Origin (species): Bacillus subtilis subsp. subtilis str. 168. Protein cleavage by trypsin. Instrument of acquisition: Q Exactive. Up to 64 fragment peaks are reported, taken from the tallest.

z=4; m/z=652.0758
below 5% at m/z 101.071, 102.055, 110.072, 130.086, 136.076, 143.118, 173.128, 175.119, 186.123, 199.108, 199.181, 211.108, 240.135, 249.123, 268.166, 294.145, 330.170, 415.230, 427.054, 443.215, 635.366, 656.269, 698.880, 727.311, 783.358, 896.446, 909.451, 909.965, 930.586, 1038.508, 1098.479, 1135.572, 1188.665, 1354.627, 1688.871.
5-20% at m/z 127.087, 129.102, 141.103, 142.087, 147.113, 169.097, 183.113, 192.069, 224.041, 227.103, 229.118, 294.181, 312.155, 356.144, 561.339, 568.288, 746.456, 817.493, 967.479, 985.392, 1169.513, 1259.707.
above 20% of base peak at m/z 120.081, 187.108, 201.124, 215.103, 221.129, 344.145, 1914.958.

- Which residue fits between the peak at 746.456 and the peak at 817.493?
  It works out to 71.037, which fits alanine (A) (residue mass 71.037).

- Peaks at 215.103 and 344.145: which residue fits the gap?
  Peak-to-peak difference 129.042; matches glutamate (E), residue mass 129.043.

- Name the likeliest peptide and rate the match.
  DVEVTFPEEYHAEELAGKPAVFK (99%)

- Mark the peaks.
  - 187.108: a2
- 1914.958: y17
- 215.103: b2
- 120.081: Imm-F
- 221.129: TF-CO internal
- 201.124: VT internal
- 344.145: b3
- 561.339: y5
- 169.097: PA internal
- 183.113: VT-H2O internal
- 129.102: y1-H2O
- 746.456: y7
- 294.181: y2
- 229.118: VE internal
- 147.113: y1
- 227.103: PE internal
- 817.493: y8
- 141.103: PA-CO internal
- 356.144: PEE internal
- 1259.707: y12
- 1188.665: y11
- 249.123: TF internal
- 130.086: y1-NH3
- 186.123: GK internal
- 656.269: PEEYH internal
- 930.586: y9
- 211.108: VE-H2O internal
- 268.166: PAV internal
- 110.072: Imm-H
- 102.055: Imm-E
- 173.128: VT-CO internal
- 199.108: PE-CO internal
- 1688.871: y15
- 909.451: y16(2+)
- 443.215: b4
- 698.880: y13(2+)
- 136.076: Imm-Y

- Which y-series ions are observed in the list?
  y1, y2, y5, y7, y8, y9, y11, y12, y13, y15, y16 and y17.

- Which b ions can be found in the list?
  b2, b3 and b4.

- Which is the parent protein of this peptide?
  Trigger factor (tig, A0AAX3RSR3), residues 214 to 236.